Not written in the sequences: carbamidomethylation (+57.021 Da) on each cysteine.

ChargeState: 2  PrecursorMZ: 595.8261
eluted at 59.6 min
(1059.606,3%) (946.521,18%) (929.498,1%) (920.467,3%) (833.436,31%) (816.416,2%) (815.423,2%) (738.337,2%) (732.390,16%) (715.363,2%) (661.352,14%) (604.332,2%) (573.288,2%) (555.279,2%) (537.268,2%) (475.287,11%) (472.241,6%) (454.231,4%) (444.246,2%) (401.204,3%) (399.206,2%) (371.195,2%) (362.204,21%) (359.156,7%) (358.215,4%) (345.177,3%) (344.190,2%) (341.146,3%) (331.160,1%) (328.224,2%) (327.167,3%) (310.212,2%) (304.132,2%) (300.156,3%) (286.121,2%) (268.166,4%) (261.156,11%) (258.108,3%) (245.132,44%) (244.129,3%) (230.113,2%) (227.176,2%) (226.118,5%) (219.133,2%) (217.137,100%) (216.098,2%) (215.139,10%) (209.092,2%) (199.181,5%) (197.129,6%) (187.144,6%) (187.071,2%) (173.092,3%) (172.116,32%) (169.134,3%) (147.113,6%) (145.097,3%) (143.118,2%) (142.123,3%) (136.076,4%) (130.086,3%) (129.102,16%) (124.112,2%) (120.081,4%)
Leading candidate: MLITAGEITNK
Posterior probability: 99%
PTMs: none
Formula: C51H91N13O17S
Precursor error: -0.0 ppm
Intensity explained: 79%
Cleavages seen: 10 of 10
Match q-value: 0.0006
Neutral mass: 1189.638 Da
Interpreted peaks: a2 (217.14); b2 (245.13); y8 (833.44); y3 (362.20); y9 (946.52); y7 (732.39); y1-H2O (129.10); y6 (661.35); y4 (475.29); y2 (261.16); internal IT (215.14); internal TAGE (359.16); internal IT-H2O (197.13); internal IT-CO (187.14); y1 (147.11); internal LI-CO (199.18); b3 (358.22); internal AGE (258.11); internal GEI (300.16); y2-NH3 (244.13); y10 (1059.61); y1-NH3 (130.09); internal TA (173.09); internal GEIT (401.20); y3-NH3 (345.18); internal TA-CO (145.10); internal GE (187.07); internal AGEI (371.20); y7-NH3 (715.36); y5 (604.33); internal TAG (230.11); y8-NH3 (816.42); y8-H2O (815.42); internal LIT (328.22); y3-H2O (344.19); internal LI (227.18); internal LIT-H2O (310.21); internal TN (216.10); y9-NH3 (929.50)

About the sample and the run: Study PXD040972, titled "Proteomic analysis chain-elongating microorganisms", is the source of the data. Sample conditions: organism: Clostridium kluyveri-dominated enrichment culture; material: cell pellet; medium: mineral medium. Proteins were proteolysed with trypsin. The instrument in this experiment was Q Exactive; ions were fragmented by HCD.